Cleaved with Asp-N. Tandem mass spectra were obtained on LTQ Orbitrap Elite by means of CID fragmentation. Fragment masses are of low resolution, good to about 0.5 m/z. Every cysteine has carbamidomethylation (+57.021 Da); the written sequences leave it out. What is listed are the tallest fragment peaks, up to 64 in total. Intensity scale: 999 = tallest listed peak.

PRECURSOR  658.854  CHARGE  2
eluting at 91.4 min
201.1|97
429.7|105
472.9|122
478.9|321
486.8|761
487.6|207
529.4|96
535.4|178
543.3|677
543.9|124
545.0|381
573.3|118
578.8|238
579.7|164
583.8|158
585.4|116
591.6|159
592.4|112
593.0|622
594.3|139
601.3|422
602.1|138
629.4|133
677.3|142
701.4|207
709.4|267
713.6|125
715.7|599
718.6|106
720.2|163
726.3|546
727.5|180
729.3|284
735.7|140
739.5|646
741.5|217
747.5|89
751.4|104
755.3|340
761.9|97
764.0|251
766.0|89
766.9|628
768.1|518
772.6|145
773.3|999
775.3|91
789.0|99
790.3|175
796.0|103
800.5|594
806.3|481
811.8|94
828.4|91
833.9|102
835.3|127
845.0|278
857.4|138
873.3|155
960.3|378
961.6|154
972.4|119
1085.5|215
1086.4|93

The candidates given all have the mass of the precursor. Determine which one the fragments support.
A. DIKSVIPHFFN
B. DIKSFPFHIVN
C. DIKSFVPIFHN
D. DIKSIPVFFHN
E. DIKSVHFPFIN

B fits best. Counting the matched b and y ions gives 6 for A, 13 for B, 7 for C, 5 for D and 6 for E.

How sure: 0.99
Peak annotations:
  201.1 a2
  486.8 b8++
  543.3 b9++
  545.0 y9++
  573.3 b5-H2O
  593.0 b10++
  601.3 y10++
  629.4 y5
  709.4 y6-NH3
  726.3 y6
  727.5 y6 M+1
  835.3 b7
  873.3 y7
  960.3 y8
  972.4 b8
  1085.5 b9
  1086.4 b9 M+1